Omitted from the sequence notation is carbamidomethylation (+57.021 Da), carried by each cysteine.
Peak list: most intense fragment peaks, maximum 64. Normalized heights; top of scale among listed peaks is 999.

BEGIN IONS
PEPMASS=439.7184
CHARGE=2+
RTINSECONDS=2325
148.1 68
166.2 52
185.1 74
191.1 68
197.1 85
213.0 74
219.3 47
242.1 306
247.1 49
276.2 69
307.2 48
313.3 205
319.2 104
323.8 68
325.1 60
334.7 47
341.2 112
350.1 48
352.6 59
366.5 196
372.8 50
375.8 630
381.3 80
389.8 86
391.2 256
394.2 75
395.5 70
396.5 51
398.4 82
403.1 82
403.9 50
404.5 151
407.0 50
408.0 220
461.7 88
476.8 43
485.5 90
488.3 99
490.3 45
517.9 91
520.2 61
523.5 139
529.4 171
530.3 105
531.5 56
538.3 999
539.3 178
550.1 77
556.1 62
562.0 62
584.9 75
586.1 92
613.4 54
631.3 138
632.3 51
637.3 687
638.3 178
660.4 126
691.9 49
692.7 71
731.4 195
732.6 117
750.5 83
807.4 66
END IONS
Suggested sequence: AGLVM[+15.9949]KDE
Probability: 0.99
Also possible: none in contention
Calculated monoisotopic mass: 877.4215 Da | Error: +0.8 ppm | Matched intensity: 52% | Taxon: Schizosaccharomyces pombe
Explained peaks: y1 at 148.1, b3 at 242.1, a4 at 313.3, y5++ at 319.2, b4 at 341.2, y6++ at 375.8, y3 at 391.2, b5 at 488.3, y4-H2O at 520.2, y4 at 538.3, y4 isotope at 539.3, y5 at 637.3, y5 isotope at 638.3, b7 at 731.4, y6 at 750.5, y7 at 807.4

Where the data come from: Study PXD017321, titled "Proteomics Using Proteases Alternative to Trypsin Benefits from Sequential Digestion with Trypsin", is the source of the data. The sample was obtained from Schizosaccharomyces pombe OY26. The study compares proteases alternative to trypsin (elastase, AspN, GluC, chymotrypsin, proteinase K), alone or in sequential digestion with trypsin, for protein identification and sequence coverage in fission yeast whole cell lysates. The runs deposited here are replicate digests of one lysate with AspN or GluC. The digest was prepared with Glu-C. Note that the data were acquired on LTQ Orbitrap Elite with CID fragmentation. MS2 resolution: low (0.5 m/z tolerance).